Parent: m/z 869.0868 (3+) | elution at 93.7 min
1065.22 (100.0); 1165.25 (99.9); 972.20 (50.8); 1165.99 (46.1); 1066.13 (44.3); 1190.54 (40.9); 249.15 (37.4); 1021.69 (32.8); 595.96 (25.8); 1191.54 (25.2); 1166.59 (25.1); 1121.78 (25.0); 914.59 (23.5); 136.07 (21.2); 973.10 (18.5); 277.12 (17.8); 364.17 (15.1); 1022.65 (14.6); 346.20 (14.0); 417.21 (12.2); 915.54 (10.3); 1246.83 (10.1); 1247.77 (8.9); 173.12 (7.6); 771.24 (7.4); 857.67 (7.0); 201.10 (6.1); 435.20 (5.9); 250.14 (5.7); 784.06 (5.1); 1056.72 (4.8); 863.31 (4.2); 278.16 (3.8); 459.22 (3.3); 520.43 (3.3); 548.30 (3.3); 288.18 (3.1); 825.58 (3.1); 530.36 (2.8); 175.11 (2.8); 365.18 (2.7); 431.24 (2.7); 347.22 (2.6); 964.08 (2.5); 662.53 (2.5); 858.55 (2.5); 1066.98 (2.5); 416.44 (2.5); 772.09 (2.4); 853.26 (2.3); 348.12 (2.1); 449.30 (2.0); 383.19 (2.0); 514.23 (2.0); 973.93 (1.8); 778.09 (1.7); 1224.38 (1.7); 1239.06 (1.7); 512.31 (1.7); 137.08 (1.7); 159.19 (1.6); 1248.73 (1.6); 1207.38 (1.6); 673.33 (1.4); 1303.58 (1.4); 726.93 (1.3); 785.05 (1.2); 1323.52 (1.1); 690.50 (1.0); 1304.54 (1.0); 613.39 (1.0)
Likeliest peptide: LYSLSVDNFNEVLEEYPMMRR
Reliability: 99%
Molecular formula: C115H177N29O36S2
Mass error: +1.3 ppm
Intensity explained: 56%
Peak labels:
immonium Y: 136.07
y1+: 175.11
a2+: 249.15
b2+: 277.12
b3-H2O+: 346.20
b3+: 364.17
b3+ iso1: 365.18
a4+: 449.30
b4-H2O+: 459.22
y10++: 662.53
y12++: 784.06
y6+: 853.26
y13++: 857.67
p-H2O+++: 863.31
y14++: 914.59
y15++: 972.20
y16++: 1021.69
y17++: 1065.22
y18++: 1121.78
y19++: 1165.25
y20++: 1246.83

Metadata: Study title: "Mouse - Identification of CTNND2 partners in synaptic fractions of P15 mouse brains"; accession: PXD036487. The sample under study is from Mus musculus. Conditions of this sample: strain: Swiss; material: brain synaptic membrane fraction; time: postnatal day 15. Enzyme: trypsin. Mass spectrometer Orbitrap Fusion, fragmentation HCD. Fragments were measured at unit resolution, so match them within 0.5 m/z.